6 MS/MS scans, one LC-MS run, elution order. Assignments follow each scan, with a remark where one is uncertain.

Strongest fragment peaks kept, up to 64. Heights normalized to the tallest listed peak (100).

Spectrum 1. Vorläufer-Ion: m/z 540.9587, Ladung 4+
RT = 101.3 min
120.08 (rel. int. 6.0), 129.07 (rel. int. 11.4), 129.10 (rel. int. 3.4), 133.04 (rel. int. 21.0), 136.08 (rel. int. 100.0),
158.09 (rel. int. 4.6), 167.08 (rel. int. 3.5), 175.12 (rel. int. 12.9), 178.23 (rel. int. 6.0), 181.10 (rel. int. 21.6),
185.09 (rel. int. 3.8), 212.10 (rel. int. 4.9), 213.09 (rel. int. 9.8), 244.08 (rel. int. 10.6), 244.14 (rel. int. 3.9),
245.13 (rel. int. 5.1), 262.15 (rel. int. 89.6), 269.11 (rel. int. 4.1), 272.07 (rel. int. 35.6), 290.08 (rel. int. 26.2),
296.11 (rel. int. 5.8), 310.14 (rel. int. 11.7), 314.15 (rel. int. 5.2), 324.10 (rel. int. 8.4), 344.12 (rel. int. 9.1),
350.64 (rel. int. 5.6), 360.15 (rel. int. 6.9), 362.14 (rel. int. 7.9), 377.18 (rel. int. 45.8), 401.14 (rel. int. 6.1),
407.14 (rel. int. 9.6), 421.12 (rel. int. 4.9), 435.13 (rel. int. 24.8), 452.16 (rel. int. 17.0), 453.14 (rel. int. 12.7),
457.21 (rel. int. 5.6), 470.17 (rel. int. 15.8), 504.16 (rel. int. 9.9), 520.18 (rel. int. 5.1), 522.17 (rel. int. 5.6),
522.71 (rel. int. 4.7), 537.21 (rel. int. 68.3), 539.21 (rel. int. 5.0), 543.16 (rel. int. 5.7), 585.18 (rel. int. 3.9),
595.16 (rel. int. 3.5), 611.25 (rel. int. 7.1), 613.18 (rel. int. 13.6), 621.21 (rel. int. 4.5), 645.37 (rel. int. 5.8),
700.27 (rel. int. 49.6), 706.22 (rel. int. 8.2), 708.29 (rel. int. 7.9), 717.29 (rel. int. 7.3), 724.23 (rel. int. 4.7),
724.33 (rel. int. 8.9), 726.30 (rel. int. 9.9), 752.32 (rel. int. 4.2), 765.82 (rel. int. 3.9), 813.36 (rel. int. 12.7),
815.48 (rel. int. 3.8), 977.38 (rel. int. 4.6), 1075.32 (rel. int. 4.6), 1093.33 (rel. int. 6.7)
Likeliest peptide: not identified

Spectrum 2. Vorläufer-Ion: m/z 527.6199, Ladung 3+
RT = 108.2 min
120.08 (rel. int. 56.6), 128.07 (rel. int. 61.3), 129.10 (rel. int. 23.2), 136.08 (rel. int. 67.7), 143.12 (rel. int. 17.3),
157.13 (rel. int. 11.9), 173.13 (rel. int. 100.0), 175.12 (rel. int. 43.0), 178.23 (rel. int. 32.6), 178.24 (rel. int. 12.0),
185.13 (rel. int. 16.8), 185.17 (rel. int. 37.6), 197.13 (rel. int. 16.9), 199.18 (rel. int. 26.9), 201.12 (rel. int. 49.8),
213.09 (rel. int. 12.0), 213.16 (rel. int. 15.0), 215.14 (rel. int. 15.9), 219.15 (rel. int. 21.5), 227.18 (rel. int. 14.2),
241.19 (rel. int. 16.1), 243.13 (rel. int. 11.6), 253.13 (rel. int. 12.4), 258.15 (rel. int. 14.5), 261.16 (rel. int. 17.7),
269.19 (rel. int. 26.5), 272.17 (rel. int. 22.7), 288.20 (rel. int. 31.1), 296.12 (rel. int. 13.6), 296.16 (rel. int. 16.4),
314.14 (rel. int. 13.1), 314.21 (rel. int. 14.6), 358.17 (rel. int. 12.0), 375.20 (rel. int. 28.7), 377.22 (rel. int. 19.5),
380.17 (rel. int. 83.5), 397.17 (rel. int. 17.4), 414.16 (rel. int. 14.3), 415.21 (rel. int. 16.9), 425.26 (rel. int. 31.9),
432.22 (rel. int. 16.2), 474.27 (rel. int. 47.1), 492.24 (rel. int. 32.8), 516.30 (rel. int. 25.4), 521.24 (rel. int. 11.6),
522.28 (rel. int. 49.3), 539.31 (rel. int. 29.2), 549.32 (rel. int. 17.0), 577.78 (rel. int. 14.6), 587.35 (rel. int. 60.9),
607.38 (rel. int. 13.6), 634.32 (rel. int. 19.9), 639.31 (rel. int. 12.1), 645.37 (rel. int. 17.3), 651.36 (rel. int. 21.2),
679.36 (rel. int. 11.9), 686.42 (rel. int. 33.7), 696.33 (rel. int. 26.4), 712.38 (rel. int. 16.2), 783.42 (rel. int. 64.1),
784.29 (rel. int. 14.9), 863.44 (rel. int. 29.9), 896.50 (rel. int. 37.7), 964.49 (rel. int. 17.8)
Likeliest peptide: SLILLDLSYNHLR with an aluminium ion in place of three protons (+23.958 Da); the site is not settled
Posterior probability: 90%
Next best: none close
Annotated peaks: 136.08 is immonium Y, 173.13 is a2, 175.12 is y1, 201.12 is b2, 288.20 is y2, 314.21 is b3, 425.26 is y3, 521.24 is y8²⁺, 522.28 is y4-NH3, 539.31 is y4, 577.78 is y9²⁺, 634.32 is y10²⁺, 679.36 is b6

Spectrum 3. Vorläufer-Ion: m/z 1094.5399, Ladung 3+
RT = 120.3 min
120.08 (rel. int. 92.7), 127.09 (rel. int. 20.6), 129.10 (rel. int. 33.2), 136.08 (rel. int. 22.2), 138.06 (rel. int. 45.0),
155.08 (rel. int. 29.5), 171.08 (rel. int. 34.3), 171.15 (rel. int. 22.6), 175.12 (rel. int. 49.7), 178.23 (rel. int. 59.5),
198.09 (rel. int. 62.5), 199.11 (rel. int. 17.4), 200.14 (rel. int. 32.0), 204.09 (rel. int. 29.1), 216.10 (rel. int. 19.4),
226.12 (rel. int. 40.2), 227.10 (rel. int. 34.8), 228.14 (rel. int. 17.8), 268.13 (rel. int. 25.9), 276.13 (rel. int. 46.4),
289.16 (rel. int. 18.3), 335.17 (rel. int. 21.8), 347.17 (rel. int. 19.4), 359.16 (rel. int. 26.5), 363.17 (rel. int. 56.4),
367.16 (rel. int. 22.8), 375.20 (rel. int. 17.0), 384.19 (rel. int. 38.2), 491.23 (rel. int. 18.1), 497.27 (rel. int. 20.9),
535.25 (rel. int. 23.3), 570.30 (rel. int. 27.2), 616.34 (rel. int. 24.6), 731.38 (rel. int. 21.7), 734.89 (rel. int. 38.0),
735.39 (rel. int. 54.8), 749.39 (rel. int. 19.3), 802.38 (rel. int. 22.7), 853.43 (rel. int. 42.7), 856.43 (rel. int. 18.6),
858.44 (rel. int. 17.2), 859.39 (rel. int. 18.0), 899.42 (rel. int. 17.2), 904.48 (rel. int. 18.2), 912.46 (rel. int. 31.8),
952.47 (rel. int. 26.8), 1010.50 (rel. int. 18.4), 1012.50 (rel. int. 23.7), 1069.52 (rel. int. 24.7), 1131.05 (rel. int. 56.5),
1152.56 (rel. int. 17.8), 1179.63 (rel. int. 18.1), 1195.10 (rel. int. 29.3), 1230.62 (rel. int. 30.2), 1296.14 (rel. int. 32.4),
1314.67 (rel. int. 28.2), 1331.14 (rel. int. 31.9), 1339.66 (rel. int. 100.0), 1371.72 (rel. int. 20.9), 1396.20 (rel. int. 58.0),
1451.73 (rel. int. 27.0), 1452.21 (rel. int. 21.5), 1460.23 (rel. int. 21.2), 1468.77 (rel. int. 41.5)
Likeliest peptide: (carb)-TAFQISMAKPRPNSAEESNGPIYAFENLR
Posterior probability: 35%
Next best: none close
Annotated peaks: 120.08 is immonium F, 127.09 is int(GP-CO), 136.08 is immonium Y, 155.08 is int(GP), 175.12 is y1, 198.09 is b2-H2O, 200.14 is int(AK), 216.10 is b2, 228.14 is int(NL), 276.13 is int(FQ), 335.17 is a3, 347.17 is int(AFQ), 363.17 is b3, 375.20 is y6²⁺, 491.23 is b4, 749.39 is y6, 912.46 is y7, 1131.05 is y20²⁺, 1179.63 is y10, 1195.10 is y21²⁺, 1230.62 is y22²⁺, 1296.14 is y23²⁺, 1331.14 is y24-NH3²⁺, 1339.66 is y24²⁺, 1371.72 is b12, 1396.20 is y25²⁺, 1460.23 is y26²⁺

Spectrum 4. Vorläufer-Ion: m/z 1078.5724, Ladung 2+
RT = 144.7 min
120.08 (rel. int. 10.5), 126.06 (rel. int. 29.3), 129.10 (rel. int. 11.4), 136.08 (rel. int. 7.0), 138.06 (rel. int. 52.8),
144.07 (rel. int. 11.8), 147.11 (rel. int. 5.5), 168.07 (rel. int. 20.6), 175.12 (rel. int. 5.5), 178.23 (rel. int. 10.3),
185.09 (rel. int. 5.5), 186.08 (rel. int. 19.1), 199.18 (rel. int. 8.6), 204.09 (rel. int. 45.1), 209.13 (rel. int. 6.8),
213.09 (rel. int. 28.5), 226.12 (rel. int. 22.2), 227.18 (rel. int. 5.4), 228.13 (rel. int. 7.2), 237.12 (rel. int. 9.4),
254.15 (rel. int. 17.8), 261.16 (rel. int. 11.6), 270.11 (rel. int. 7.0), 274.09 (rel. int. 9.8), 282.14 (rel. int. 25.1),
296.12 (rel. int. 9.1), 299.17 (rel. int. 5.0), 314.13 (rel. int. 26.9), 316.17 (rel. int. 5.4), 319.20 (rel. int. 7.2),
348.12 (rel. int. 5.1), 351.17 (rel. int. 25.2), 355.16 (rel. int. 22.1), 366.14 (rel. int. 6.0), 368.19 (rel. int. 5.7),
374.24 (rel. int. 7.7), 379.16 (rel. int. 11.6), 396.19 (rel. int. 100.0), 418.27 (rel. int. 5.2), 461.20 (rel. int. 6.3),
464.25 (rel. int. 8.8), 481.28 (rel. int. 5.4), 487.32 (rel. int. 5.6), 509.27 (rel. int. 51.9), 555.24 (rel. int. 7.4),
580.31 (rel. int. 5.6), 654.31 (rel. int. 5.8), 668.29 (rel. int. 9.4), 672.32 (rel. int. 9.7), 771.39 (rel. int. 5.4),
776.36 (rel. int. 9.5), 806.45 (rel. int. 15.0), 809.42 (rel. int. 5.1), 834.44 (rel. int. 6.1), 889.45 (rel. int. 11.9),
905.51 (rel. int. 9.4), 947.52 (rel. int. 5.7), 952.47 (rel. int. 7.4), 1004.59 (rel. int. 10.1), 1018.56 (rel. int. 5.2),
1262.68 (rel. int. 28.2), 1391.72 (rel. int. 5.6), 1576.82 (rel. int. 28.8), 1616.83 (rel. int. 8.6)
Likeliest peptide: ILPDTPQEPFALW(diox)EILNK
Posterior probability: 40%
Next best: none close
Annotated peaks: 120.08 is immonium F, 129.10 is y1-H2O, 147.11 is y1, 199.18 is a2, 227.18 is b2, 261.16 is y2, 374.24 is y3, 487.32 is y4, 834.44 is y6, 947.52 is y7, 1018.56 is y8, 1262.68 is y10, 1391.72 is y11, 1616.83 is y13

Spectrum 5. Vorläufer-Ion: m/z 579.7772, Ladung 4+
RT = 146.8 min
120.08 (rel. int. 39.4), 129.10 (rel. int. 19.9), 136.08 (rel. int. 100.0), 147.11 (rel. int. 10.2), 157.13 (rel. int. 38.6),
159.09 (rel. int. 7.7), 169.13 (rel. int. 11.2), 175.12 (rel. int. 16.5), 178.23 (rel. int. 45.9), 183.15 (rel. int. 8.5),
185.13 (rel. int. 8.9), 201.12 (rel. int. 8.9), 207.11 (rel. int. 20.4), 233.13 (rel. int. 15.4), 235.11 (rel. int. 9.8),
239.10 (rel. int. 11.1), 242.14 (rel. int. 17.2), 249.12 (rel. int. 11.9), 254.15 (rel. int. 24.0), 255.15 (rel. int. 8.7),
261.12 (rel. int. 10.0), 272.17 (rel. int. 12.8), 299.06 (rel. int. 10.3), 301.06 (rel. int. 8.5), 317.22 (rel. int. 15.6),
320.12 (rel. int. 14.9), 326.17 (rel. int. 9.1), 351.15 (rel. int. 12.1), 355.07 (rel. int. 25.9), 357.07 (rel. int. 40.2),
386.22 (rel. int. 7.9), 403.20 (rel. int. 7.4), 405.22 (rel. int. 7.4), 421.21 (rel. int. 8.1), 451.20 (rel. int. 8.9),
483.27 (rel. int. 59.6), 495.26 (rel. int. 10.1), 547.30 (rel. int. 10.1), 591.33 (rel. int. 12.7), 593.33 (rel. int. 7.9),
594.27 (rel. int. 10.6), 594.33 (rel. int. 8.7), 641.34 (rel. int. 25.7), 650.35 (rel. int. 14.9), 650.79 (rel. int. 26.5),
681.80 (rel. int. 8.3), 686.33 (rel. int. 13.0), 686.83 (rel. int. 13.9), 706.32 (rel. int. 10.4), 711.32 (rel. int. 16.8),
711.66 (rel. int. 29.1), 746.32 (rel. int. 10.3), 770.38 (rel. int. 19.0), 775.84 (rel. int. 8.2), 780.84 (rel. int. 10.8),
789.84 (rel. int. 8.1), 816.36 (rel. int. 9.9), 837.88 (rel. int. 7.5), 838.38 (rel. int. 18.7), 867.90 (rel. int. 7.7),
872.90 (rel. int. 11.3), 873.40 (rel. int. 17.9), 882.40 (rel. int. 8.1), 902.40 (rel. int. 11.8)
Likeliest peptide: ALGSAIEYTIENVFESAPNPR and a calcium ion in place of two protons (+37.947 Da), position not fixed by the fragments
Posterior probability: 40%
Next best: none close
Annotated peaks: 120.08 is immonium F, 136.08 is immonium Y, 157.13 is a2, 175.12 is y1, 185.13 is b2, 242.14 is y4²⁺, 255.15 is y2-NH3, 272.17 is y2, 386.22 is y3, 483.27 is y4, 641.34 is y6, 770.38 is y7, 837.88 is y14²⁺, 902.40 is y15²⁺

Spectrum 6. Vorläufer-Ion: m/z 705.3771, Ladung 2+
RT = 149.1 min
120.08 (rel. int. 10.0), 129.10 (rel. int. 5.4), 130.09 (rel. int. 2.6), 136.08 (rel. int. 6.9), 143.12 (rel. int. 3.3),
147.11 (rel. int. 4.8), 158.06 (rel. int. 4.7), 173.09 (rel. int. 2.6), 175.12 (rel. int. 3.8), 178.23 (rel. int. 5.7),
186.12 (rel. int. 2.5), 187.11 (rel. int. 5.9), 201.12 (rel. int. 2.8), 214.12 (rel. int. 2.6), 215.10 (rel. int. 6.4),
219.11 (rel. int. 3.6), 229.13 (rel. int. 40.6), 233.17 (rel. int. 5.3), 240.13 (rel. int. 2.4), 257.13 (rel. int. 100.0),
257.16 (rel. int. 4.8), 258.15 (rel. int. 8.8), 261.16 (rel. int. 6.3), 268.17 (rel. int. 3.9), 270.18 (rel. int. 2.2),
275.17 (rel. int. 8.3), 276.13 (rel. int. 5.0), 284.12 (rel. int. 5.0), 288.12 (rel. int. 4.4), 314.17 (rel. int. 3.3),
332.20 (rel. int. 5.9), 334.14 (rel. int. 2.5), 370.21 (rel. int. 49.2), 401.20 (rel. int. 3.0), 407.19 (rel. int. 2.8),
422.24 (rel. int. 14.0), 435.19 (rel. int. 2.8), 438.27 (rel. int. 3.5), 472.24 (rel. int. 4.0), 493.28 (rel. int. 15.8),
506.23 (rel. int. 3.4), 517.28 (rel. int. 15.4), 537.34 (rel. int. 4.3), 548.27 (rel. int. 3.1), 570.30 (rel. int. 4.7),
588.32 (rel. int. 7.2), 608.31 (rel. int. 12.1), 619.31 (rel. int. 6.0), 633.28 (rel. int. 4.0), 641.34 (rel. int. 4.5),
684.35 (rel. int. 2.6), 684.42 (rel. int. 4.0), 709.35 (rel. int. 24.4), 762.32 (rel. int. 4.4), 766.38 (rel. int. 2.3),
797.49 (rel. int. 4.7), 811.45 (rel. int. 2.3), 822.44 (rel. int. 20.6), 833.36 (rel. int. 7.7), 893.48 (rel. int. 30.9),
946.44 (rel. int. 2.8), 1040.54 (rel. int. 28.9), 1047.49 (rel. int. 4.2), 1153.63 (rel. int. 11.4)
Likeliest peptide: (carb)-GGVLFAITDAFQK
Posterior probability: 90%
Next best: none close
Annotated peaks: 120.08 is immonium F, 129.10 is y1-H2O, 130.09 is y1-NH3, 147.11 is y1, 158.06 is b2, 219.11 is int(FA), 229.13 is a3, 233.17 is int(LF-CO), 257.13 is b3, 258.15 is y2-NH3, 261.16 is int(LF), 270.18 is int(GVL), 275.17 is y2, 276.13 is int(FQ), 288.12 is int(TDA), 332.20 is int(LFA), 334.14 is int(DAF), 370.21 is b4, 401.20 is int(AITD), 422.24 is y3, 435.19 is int(TDAF), 493.28 is y4, 517.28 is b5, 570.30 is b6-H2O, 588.32 is b6, 608.31 is y5, 709.35 is y6, 822.44 is y7, 893.48 is y8, 1040.54 is y9, 1153.63 is y10

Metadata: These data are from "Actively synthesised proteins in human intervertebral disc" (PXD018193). Organism: Homo sapiens. Recorded for this sample: material: annulus fibrosus; clinical group: adolescent idiopathic scoliosis (young, non-degenerated); treatment: ex vivo explant culture with heavy arginine and lysine in hypoxia (1% oxygen); time: 7 days; medium: arginine- and lysine-free alpha-MEM with 10% dialysed FBS, Arg6 and Lys4. Digest: trypsin. Instrument: Orbitrap Fusion Lumos (fragmentation by HCD).